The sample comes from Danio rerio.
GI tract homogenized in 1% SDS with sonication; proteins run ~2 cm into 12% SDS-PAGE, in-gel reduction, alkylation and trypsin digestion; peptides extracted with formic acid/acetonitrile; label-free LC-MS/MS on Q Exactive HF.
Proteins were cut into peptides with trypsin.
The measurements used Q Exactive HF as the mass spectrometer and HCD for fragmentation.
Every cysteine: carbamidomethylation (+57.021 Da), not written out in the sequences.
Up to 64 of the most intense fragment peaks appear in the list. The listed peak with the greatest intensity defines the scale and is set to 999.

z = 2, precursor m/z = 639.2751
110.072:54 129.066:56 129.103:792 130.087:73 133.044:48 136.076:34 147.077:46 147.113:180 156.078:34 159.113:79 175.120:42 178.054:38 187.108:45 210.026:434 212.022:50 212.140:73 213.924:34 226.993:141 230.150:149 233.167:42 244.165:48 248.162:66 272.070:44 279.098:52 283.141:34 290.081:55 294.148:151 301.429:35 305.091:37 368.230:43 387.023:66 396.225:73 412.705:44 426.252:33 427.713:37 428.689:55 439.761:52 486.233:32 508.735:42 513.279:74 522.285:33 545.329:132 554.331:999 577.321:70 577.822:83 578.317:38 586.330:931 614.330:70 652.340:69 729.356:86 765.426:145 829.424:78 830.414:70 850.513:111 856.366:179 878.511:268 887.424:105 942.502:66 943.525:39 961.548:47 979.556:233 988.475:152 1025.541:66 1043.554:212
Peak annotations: y10 (988.48), y9 (887.42), y7 (729.36), y6 (614.33), y8 (830.41), b2 (290.08), immonium C(cam) (133.04), b2-H2O (272.07), y10-NH3^2+ (486.23)
Likeliest peptide: ECTGTDGRPDAV (prob. 80%); something unlisted (prob. 20%)
Measured neutral mass: 1276.536 Da